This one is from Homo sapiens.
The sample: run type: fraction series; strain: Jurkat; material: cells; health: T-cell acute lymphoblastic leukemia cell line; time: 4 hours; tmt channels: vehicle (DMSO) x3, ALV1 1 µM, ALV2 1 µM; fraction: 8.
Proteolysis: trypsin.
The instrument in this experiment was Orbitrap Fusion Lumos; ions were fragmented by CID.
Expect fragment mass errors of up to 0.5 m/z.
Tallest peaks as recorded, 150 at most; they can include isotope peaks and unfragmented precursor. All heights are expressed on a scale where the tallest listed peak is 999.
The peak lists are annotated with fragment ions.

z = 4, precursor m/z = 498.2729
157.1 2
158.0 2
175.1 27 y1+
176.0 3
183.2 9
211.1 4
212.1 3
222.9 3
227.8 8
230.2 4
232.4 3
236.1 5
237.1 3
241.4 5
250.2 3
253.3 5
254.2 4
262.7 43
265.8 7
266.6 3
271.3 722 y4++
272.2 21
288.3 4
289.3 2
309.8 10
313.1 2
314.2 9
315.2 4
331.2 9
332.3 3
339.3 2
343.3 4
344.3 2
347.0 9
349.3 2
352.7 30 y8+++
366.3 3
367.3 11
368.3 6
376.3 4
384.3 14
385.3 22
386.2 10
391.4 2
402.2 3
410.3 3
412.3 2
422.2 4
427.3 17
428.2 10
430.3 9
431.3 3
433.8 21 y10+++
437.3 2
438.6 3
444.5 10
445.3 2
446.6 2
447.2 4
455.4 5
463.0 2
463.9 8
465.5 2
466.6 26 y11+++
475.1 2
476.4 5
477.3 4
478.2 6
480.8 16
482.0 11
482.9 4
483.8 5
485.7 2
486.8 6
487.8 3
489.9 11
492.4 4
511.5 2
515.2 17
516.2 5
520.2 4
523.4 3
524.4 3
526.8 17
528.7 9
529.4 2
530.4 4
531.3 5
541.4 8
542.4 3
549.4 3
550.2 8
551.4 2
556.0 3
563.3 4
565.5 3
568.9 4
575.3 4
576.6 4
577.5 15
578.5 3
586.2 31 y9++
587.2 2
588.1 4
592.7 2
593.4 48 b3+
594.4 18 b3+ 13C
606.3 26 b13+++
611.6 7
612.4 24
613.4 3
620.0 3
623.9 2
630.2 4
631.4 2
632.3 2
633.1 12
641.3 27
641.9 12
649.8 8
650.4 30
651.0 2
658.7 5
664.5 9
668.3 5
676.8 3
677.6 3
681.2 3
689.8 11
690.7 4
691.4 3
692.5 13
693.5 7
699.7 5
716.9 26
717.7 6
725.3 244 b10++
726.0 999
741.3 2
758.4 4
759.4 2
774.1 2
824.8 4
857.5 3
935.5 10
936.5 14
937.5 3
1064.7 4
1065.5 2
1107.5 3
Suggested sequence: (tmt)-ISYVQDENRDPIRR (probable, 90%)
Molecular formula: C82[13C]4H141N26[15N]O27; Cleavages seen: 6 of 13; Source protein: Inner centromere protein (INCENP, Q9NQS7); Location: 71-84; Protein's organism: Homo sapiens; Observed mass: 1989.062 Da